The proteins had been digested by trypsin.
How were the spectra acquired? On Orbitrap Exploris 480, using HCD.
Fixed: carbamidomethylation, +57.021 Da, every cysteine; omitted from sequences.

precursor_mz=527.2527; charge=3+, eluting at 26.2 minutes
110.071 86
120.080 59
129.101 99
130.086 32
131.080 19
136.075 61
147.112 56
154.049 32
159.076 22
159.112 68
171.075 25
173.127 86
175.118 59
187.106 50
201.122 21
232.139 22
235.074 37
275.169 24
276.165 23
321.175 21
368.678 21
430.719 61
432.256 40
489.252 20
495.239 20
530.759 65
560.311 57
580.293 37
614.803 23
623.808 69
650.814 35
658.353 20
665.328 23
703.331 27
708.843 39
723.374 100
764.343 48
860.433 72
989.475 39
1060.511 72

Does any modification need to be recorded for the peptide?
Yes, as follows: oxidation on M3.

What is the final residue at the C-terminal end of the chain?
Arginine, written R.

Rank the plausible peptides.
VSM[+15.9949]SVAEHYQSLGR
Chance of being right: 0.99

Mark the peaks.
110.071 [immonium H] | 136.075 [immonium Y] | 159.112 [a2] | 173.127 [SL-CO internal] | 175.118 [y1] | 187.106 [b2] | 201.122 [SL internal] | 232.139 [y2] | 235.074 [SM[+15.9949] internal] | 430.719 [y7++] | 432.256 [y4] | 495.239 [y8++] | 530.759 [y9++] | 560.311 [y5] | 580.293 [y10++] | 614.803 [y11-H2O++] | 623.808 [y11++] | 723.374 [y6] | 860.433 [y7] | 989.475 [y8] | 1060.511 [y9]

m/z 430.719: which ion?
For m/z 430.719, the assignment is y7++: the last 7 residues (HYQSLGR), charge 2+.

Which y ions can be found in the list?
y1, y2, y4, y5, y6, y7, y8, y9, y10 and y11.

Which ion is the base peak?
m/z 723.374 is due to y6, that is, the last 6 residues (YQSLGR), charge 1+.

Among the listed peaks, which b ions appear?
b2.